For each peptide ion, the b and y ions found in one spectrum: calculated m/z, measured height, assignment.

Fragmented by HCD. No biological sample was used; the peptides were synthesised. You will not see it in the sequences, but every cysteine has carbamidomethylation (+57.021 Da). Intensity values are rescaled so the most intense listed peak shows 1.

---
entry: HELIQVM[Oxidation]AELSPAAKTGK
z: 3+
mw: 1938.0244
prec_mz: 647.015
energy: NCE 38
peak_list:
  - peak_mz: 147.113
    h: 1.00
    annotation: "y1"
  - peak_mz: 204.134
    h: 0.17
    annotation: "y2"
  - peak_mz: 247.142
    h: 0.12
    annotation: "b4++"
  - peak_mz: 267.109
    h: 0.57
    annotation: "b2"
  - peak_mz: 305.182
    h: 0.29
    annotation: "y3"
  - peak_mz: 311.171
    h: 0.40
    annotation: "b5++"
  - peak_mz: 336.706
    h: 0.24
    annotation: "y7++"
  - peak_mz: 360.706
    h: 0.41
    annotation: "b6++"
  - peak_mz: 380.193
    h: 0.23
    annotation: "b3"
  - peak_mz: 434.223
    h: 0.53
    annotation: "b7++"
  - peak_mz: 493.277
    h: 0.62
    annotation: "b4"
  - peak_mz: 504.314
    h: 0.21
    annotation: "y5"
  - peak_mz: 575.351
    h: 0.20
    annotation: "y6"
  - peak_mz: 621.336
    h: 0.99
    annotation: "b5"
  - peak_mz: 672.404
    h: 0.73
    annotation: "y7"
  - peak_mz: 720.404
    h: 0.89
    annotation: "b6"
  - peak_mz: 759.436
    h: 0.61
    annotation: "y8"
  - peak_mz: 867.439
    h: 0.19
    annotation: "b7"
  - peak_mz: 872.520
    h: 0.20
    annotation: "y9"
  - peak_mz: 938.476
    h: 0.24
    annotation: "b8"
  - peak_mz: 1067.519
    h: 0.23
    annotation: "b9"

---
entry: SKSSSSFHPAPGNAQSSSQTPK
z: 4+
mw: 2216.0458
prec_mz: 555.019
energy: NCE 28
peak_list:
  - peak_mz: 147.113
    h: 0.01
    annotation: "y1"
  - peak_mz: 216.134
    h: 0.08
    annotation: "b2"
  - peak_mz: 244.166
    h: 0.10
    annotation: "y2"
  - peak_mz: 303.166
    h: 0.01
    annotation: "b3"
  - peak_mz: 324.172
    h: 0.02
    annotation: "y6++"
  - peak_mz: 345.213
    h: 0.04
    annotation: "y3"
  - peak_mz: 367.688
    h: 0.03
    annotation: "y7++"
  - peak_mz: 390.198
    h: 0.01
    annotation: "b4"
  - peak_mz: 390.856
    h: 0.01
    annotation: "b12+++"
  - peak_mz: 424.698
    h: 0.05
    annotation: "b8++"
  - peak_mz: 428.870
    h: 0.06
    annotation: "b13+++"
  - peak_mz: 431.717
    h: 0.04
    annotation: "y8++"
  - peak_mz: 452.549
    h: 0.17
    annotation: "b14+++"
  - peak_mz: 467.235
    h: 0.02
    annotation: "y9++"
  - peak_mz: 473.272
    h: 0.04
    annotation: "y4"
  - peak_mz: 477.230
    h: 0.01
    annotation: "b5"
  - peak_mz: 495.236
    h: 0.02
    annotation: "b15+++"
  - peak_mz: 508.743
    h: 0.23
    annotation: "b10++"
  - peak_mz: 524.246
    h: 0.07
    annotation: "b16+++"
  - peak_mz: 524.257
    h: 0.07
    annotation: "y10++"
  - peak_mz: 557.270
    h: 0.01
    annotation: "b11++"
  - peak_mz: 560.304
    h: 0.16
    annotation: "y5"
  - peak_mz: 585.781
    h: 0.21
    annotation: "b12++"
  - peak_mz: 642.802
    h: 1.00
    annotation: "b13++"
  - peak_mz: 647.336
    h: 0.31
    annotation: "y6"
  - peak_mz: 658.636
    h: 0.01
    annotation: "b20+++"
  - peak_mz: 678.321
    h: 0.44
    annotation: "b14++"
  - peak_mz: 711.331
    h: 0.02
    annotation: "b7"
  - peak_mz: 734.368
    h: 0.68
    annotation: "y7"
  - peak_mz: 742.350
    h: 0.09
    annotation: "b15++"
  - peak_mz: 785.866
    h: 0.02
    annotation: "b16++"
  - peak_mz: 827.403
    h: 0.02
    annotation: "y16++"
  - peak_mz: 848.390
    h: 0.05
    annotation: "b8"
  - peak_mz: 862.427
    h: 0.09
    annotation: "y8"
  - peak_mz: 1016.480
    h: 0.05
    annotation: "b10"

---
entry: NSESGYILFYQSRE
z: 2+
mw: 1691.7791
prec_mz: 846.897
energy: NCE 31
peak_list:
  - peak_mz: 148.060
    h: 0.01
    annotation: "y1"
  - peak_mz: 202.082
    h: 0.35
    annotation: "b2"
  - peak_mz: 304.162
    h: 0.06
    annotation: "y2"
  - peak_mz: 331.125
    h: 0.21
    annotation: "b3"
  - peak_mz: 391.194
    h: 0.18
    annotation: "y3"
  - peak_mz: 418.157
    h: 0.05
    annotation: "b4"
  - peak_mz: 475.178
    h: 0.03
    annotation: "b5"
  - peak_mz: 519.252
    h: 0.26
    annotation: "y4"
  - peak_mz: 638.242
    h: 0.08
    annotation: "b6"
  - peak_mz: 682.315
    h: 0.60
    annotation: "y5"
  - peak_mz: 751.326
    h: 0.04
    annotation: "b7"
  - peak_mz: 829.384
    h: 0.80
    annotation: "y6"
  - peak_mz: 864.410
    h: 0.02
    annotation: "b8"
  - peak_mz: 942.468
    h: 1.00
    annotation: "y7"
  - peak_mz: 1011.478
    h: 0.01
    annotation: "b9"
  - peak_mz: 1055.552
    h: 0.56
    annotation: "y8"
  - peak_mz: 1218.615
    h: 0.17
    annotation: "y9"
  - peak_mz: 1275.637
    h: 0.31
    annotation: "y10"
  - peak_mz: 1362.669
    h: 0.47
    annotation: "y11"
  - peak_mz: 1491.711
    h: 0.12
    annotation: "y12"
  - peak_mz: 1578.743
    h: 0.01
    annotation: "y13"

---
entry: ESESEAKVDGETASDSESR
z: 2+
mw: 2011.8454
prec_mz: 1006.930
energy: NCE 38
peak_list:
  - peak_mz: 175.119
    h: 0.14
    annotation: "y1"
  - peak_mz: 217.082
    h: 0.35
    annotation: "b2"
  - peak_mz: 262.151
    h: 0.39
    annotation: "y2"
  - peak_mz: 346.124
    h: 0.20
    annotation: "b3"
  - peak_mz: 433.157
    h: 0.05
    annotation: "b4"
  - peak_mz: 478.226
    h: 0.73
    annotation: "y4"
  - peak_mz: 562.199
    h: 0.06
    annotation: "b5"
  - peak_mz: 633.236
    h: 0.05
    annotation: "b6"
  - peak_mz: 680.285
    h: 0.14
    annotation: "y6"
  - peak_mz: 690.815
    h: 0.15
    annotation: "y13++"
  - peak_mz: 726.334
    h: 0.06
    annotation: "y14++"
  - peak_mz: 751.322
    h: 0.19
    annotation: "y7"
  - peak_mz: 761.331
    h: 0.05
    annotation: "b7"
  - peak_mz: 852.369
    h: 0.36
    annotation: "y8"
  - peak_mz: 860.400
    h: 0.13
    annotation: "b8"
  - peak_mz: 981.412
    h: 0.06
    annotation: "y9"
  - peak_mz: 1038.433
    h: 0.98
    annotation: "y10"
  - peak_mz: 1153.460
    h: 1.00
    annotation: "y11"
  - peak_mz: 1252.529
    h: 0.75
    annotation: "y12"
  - peak_mz: 1380.624
    h: 0.23
    annotation: "y13"
  - peak_mz: 1451.661
    h: 0.19
    annotation: "y14"

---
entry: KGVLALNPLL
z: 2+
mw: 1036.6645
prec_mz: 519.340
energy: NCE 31
peak_list:
  - peak_mz: 132.102
    h: 0.04
    annotation: "y1"
  - peak_mz: 245.186
    h: 0.01
    annotation: "y2"
  - peak_mz: 285.192
    h: 0.01
    annotation: "b3"
  - peak_mz: 291.702
    h: 0.02
    annotation: "b6++"
  - peak_mz: 342.239
    h: 0.08
    annotation: "y3"
  - peak_mz: 348.724
    h: 0.10
    annotation: "b7++"
  - peak_mz: 397.250
    h: 0.06
    annotation: "b8++"
  - peak_mz: 398.276
    h: 0.02
    annotation: "b4"
  - peak_mz: 456.282
    h: 0.01
    annotation: "y4"
  - peak_mz: 469.313
    h: 0.07
    annotation: "b5"
  - peak_mz: 582.397
    h: 0.08
    annotation: "b6"
  - peak_mz: 640.403
    h: 0.01
    annotation: "y6"
  - peak_mz: 696.440
    h: 1.00
    annotation: "b7"
  - peak_mz: 793.493
    h: 0.02
    annotation: "b8"
  - peak_mz: 906.577
    h: 0.06
    annotation: "b9"

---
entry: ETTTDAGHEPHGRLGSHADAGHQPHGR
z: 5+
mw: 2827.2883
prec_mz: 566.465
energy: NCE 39
peak_list:
  - peak_mz: 175.119
    h: 0.03
    annotation: "y1"
  - peak_mz: 231.098
    h: 0.03
    annotation: "b2"
  - peak_mz: 232.140
    h: 0.10
    annotation: "y2"
  - peak_mz: 233.630
    h: 0.11
    annotation: "y4++"
  - peak_mz: 366.188
    h: 0.06
    annotation: "y6++"
  - peak_mz: 369.199
    h: 0.09
    annotation: "y3"
  - peak_mz: 394.699
    h: 0.02
    annotation: "y7++"
  - peak_mz: 430.218
    h: 0.10
    annotation: "y8++"
  - peak_mz: 466.252
    h: 1.00
    annotation: "y4"
  - peak_mz: 487.731
    h: 0.02
    annotation: "y9++"
  - peak_mz: 523.250
    h: 0.05
    annotation: "y10++"
  - peak_mz: 551.609
    h: 0.02
    annotation: "y16+++"
  - peak_mz: 591.779
    h: 0.02
    annotation: "y11++"
  - peak_mz: 594.311
    h: 0.14
    annotation: "y5"
  - peak_mz: 597.295
    h: 0.05
    annotation: "y17+++"
  - peak_mz: 629.646
    h: 0.22
    annotation: "y18+++"
  - peak_mz: 635.295
    h: 0.03
    annotation: "y12++"
  - peak_mz: 672.660
    h: 0.04
    annotation: "y19+++"
  - peak_mz: 718.346
    h: 0.03
    annotation: "y20+++"
  - peak_mz: 720.348
    h: 0.02
    annotation: "y14++"
  - peak_mz: 731.370
    h: 0.03
    annotation: "y6"
  - peak_mz: 737.353
    h: 0.03
    annotation: "y21+++"
  - peak_mz: 761.033
    h: 0.05
    annotation: "y22+++"
  - peak_mz: 788.391
    h: 0.05
    annotation: "y7"
  - peak_mz: 799.375
    h: 0.04
    annotation: "y23+++"
  - peak_mz: 826.909
    h: 0.04
    annotation: "y16++"
  - peak_mz: 859.428
    h: 0.07
    annotation: "y8"
  - peak_mz: 895.439
    h: 0.04
    annotation: "y17++"
  - peak_mz: 943.965
    h: 0.11
    annotation: "y18++"
  - peak_mz: 974.455
    h: 0.05
    annotation: "y9"
  - peak_mz: 1008.486
    h: 0.02
    annotation: "y19++"
  - peak_mz: 1045.492
    h: 0.02
    annotation: "y10"

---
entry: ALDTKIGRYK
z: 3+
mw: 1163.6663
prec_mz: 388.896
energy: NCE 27
peak_list:
  - peak_mz: 147.113
    h: 0.01
    annotation: "y1"
  - peak_mz: 185.128
    h: 0.10
    annotation: "b2"
  - peak_mz: 300.155
    h: 0.01
    annotation: "b3"
  - peak_mz: 310.176
    h: 0.01
    annotation: "y2"
  - peak_mz: 318.695
    h: 0.02
    annotation: "y5++"
  - peak_mz: 382.742
    h: 0.12
    annotation: "y6++"
  - peak_mz: 428.256
    h: 0.01
    annotation: "b8++"
  - peak_mz: 433.266
    h: 0.39
    annotation: "y7++"
  - peak_mz: 466.277
    h: 0.01
    annotation: "y3"
  - peak_mz: 490.780
    h: 1.00
    annotation: "y8++"
  - peak_mz: 509.788
    h: 0.01
    annotation: "b9++"
  - peak_mz: 523.299
    h: 0.24
    annotation: "y4"
  - peak_mz: 529.298
    h: 0.01
    annotation: "b5"
  - peak_mz: 547.322
    h: 0.40
    annotation: "y9++"
  - peak_mz: 636.383
    h: 0.35
    annotation: "y5"
  - peak_mz: 764.478
    h: 0.06
    annotation: "y6"
  - peak_mz: 865.525
    h: 0.02
    annotation: "y7"
  - peak_mz: 980.552
    h: 0.01
    annotation: "y8"

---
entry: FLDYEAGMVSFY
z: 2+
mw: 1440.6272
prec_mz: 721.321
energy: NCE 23
peak_list:
  - peak_mz: 182.081
    h: 1.00
    annotation: "y1"
  - peak_mz: 261.160
    h: 0.16
    annotation: "b2"
  - peak_mz: 329.150
    h: 0.83
    annotation: "y2"
  - peak_mz: 376.187
    h: 0.11
    annotation: "b3"
  - peak_mz: 416.182
    h: 0.44
    annotation: "y3"
  - peak_mz: 515.250
    h: 0.16
    annotation: "y4"
  - peak_mz: 646.291
    h: 0.07
    annotation: "y5"
  - peak_mz: 668.293
    h: 0.15
    annotation: "b5"
  - peak_mz: 703.312
    h: 0.09
    annotation: "y6"
  - peak_mz: 739.330
    h: 0.19
    annotation: "b6"
  - peak_mz: 774.349
    h: 0.10
    annotation: "y7"
  - peak_mz: 796.351
    h: 0.11
    annotation: "b7"
  - peak_mz: 927.392
    h: 0.56
    annotation: "b8"
  - peak_mz: 1026.460
    h: 0.52
    annotation: "b9"
  - peak_mz: 1113.492
    h: 0.30
    annotation: "b10"

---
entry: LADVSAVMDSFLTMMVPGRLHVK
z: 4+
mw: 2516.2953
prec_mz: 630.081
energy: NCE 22
peak_list:
  - peak_mz: 147.113
    h: 0.05
    annotation: "y1"
  - peak_mz: 185.128
    h: 0.14
    annotation: "b2"
  - peak_mz: 300.155
    h: 0.09
    annotation: "b3"
  - peak_mz: 399.224
    h: 0.07
    annotation: "b4"
  - peak_mz: 403.753
    h: 0.06
    annotation: "y7++"
  - peak_mz: 423.570
    h: 0.06
    annotation: "y11+++"
  - peak_mz: 453.288
    h: 0.05
    annotation: "y8++"
  - peak_mz: 461.265
    h: 0.11
    annotation: "y12+++"
  - peak_mz: 518.808
    h: 0.19
    annotation: "y9++"
  - peak_mz: 557.293
    h: 0.17
    annotation: "b6"
  - peak_mz: 584.328
    h: 0.35
    annotation: "y10++"
  - peak_mz: 621.321
    h: 0.40
    annotation: "y16+++"
  - peak_mz: 634.852
    h: 1.00
    annotation: "y11++"
  - peak_mz: 654.344
    h: 0.08
    annotation: "y17+++"
  - peak_mz: 656.361
    h: 0.32
    annotation: "b7"
  - peak_mz: 691.394
    h: 0.66
    annotation: "y12++"
  - peak_mz: 740.056
    h: 0.06
    annotation: "y20+++"
  - peak_mz: 764.928
    h: 0.28
    annotation: "y13++"
  - peak_mz: 808.444
    h: 0.30
    annotation: "y14++"
  - peak_mz: 865.958
    h: 0.42
    annotation: "y15++"
  - peak_mz: 931.478
    h: 0.27
    annotation: "y16++"
  - peak_mz: 981.012
    h: 0.05
    annotation: "y17++"
  - peak_mz: 989.461
    h: 0.09
    annotation: "b10"
  - peak_mz: 1060.047
    h: 0.06
    annotation: "y19++"

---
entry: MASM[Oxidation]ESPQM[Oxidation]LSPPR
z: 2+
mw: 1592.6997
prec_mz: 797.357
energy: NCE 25
peak_list:
  - peak_mz: 175.119
    h: 0.04
    annotation: "y1"
  - peak_mz: 203.085
    h: 0.02
    annotation: "b2"
  - peak_mz: 272.172
    h: 0.05
    annotation: "y2"
  - peak_mz: 290.117
    h: 0.03
    annotation: "b3"
  - peak_mz: 369.224
    h: 1.00
    annotation: "y3"
  - peak_mz: 437.152
    h: 0.07
    annotation: "b4"
  - peak_mz: 456.257
    h: 0.36
    annotation: "y4"
  - peak_mz: 471.247
    h: 0.04
    annotation: "y8++"
  - peak_mz: 514.763
    h: 0.01
    annotation: "y9++"
  - peak_mz: 566.195
    h: 0.12
    annotation: "b5"
  - peak_mz: 569.341
    h: 0.09
    annotation: "y5"
  - peak_mz: 652.802
    h: 0.08
    annotation: "y11++"
  - peak_mz: 653.227
    h: 0.13
    annotation: "b6"
  - peak_mz: 696.318
    h: 0.30
    annotation: "y12++"
  - peak_mz: 716.376
    h: 0.05
    annotation: "y6"
  - peak_mz: 731.837
    h: 0.05
    annotation: "y13++"
  - peak_mz: 844.435
    h: 0.02
    annotation: "y7"
  - peak_mz: 878.338
    h: 0.03
    annotation: "b8"
  - peak_mz: 941.487
    h: 0.59
    annotation: "y8"
  - peak_mz: 1025.374
    h: 0.04
    annotation: "b9"
  - peak_mz: 1028.519
    h: 0.35
    annotation: "y9"
  - peak_mz: 1138.458
    h: 0.12
    annotation: "b10"
  - peak_mz: 1157.562
    h: 0.14
    annotation: "y10"
  - peak_mz: 1225.490
    h: 0.29
    annotation: "b11"
  - peak_mz: 1304.597
    h: 0.02
    annotation: "y11"
  - peak_mz: 1391.629
    h: 0.01
    annotation: "y12"

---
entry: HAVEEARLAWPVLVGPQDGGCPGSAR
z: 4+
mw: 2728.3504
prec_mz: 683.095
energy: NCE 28
peak_list:
  - peak_mz: 175.119
    h: 0.04
    annotation: "y1"
  - peak_mz: 209.103
    h: 0.11
    annotation: "b2"
  - peak_mz: 244.135
    h: 0.11
    annotation: "y5++"
  - peak_mz: 246.156
    h: 0.02
    annotation: "y2"
  - peak_mz: 308.172
    h: 0.07
    annotation: "b3"
  - peak_mz: 324.150
    h: 0.03
    annotation: "y6++"
  - peak_mz: 333.188
    h: 0.02
    annotation: "y3"
  - peak_mz: 390.210
    h: 0.04
    annotation: "y4"
  - peak_mz: 397.201
    h: 0.02
    annotation: "b7++"
  - peak_mz: 420.888
    h: 0.07
    annotation: "b11+++"
  - peak_mz: 453.743
    h: 0.01
    annotation: "b8++"
  - peak_mz: 453.910
    h: 0.03
    annotation: "b12+++"
  - peak_mz: 487.262
    h: 0.47
    annotation: "y5"
  - peak_mz: 489.262
    h: 0.07
    annotation: "b9++"
  - peak_mz: 491.605
    h: 0.03
    annotation: "b13+++"
  - peak_mz: 524.628
    h: 0.02
    annotation: "b14+++"
  - peak_mz: 543.635
    h: 0.02
    annotation: "b15+++"
  - peak_mz: 551.241
    h: 0.58
    annotation: "y11++"
  - peak_mz: 579.751
    h: 0.37
    annotation: "y12++"
  - peak_mz: 582.301
    h: 0.31
    annotation: "b10++"
  - peak_mz: 629.286
    h: 0.08
    annotation: "y13++"
  - peak_mz: 630.828
    h: 0.20
    annotation: "b11++"
  - peak_mz: 647.293
    h: 0.07
    annotation: "y6"
  - peak_mz: 680.362
    h: 1.00
    annotation: "b12++"
  - peak_mz: 704.314
    h: 0.11
    annotation: "y7"
  - peak_mz: 736.904
    h: 0.78
    annotation: "b13++"
  - peak_mz: 761.336
    h: 0.28
    annotation: "y8"
  - peak_mz: 786.438
    h: 0.29
    annotation: "b14++"
  - peak_mz: 814.949
    h: 0.24
    annotation: "b15++"
  - peak_mz: 876.363
    h: 0.32
    annotation: "y9"
  - peak_mz: 927.505
    h: 0.03
    annotation: "b17++"
  - peak_mz: 977.516
    h: 0.06
    annotation: "b9"
  - peak_mz: 1004.421
    h: 0.06
    annotation: "y10"
  - peak_mz: 1101.474
    h: 0.08
    annotation: "y11"
  - peak_mz: 1158.496
    h: 0.10
    annotation: "y12"
  - peak_mz: 1163.596
    h: 0.12
    annotation: "b10"

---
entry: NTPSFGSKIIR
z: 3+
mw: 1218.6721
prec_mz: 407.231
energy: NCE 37
peak_list:
  - peak_mz: 175.119
    h: 0.68
    annotation: "y1"
  - peak_mz: 216.098
    h: 0.13
    annotation: "b2"
  - peak_mz: 265.195
    h: 0.03
    annotation: "y4++"
  - peak_mz: 288.203
    h: 0.41
    annotation: "y2"
  - peak_mz: 308.711
    h: 0.03
    annotation: "y5++"
  - peak_mz: 337.221
    h: 0.22
    annotation: "y6++"
  - peak_mz: 401.287
    h: 0.55
    annotation: "y3"
  - peak_mz: 410.756
    h: 0.25
    annotation: "y7++"
  - peak_mz: 454.272
    h: 0.25
    annotation: "y8++"
  - peak_mz: 502.798
    h: 0.08
    annotation: "y9++"
  - peak_mz: 529.382
    h: 0.21
    annotation: "y4"
  - peak_mz: 616.414
    h: 0.21
    annotation: "y5"
  - peak_mz: 673.436
    h: 1.00
    annotation: "y6"
  - peak_mz: 820.504
    h: 0.51
    annotation: "y7"
  - peak_mz: 907.536
    h: 0.87
    annotation: "y8"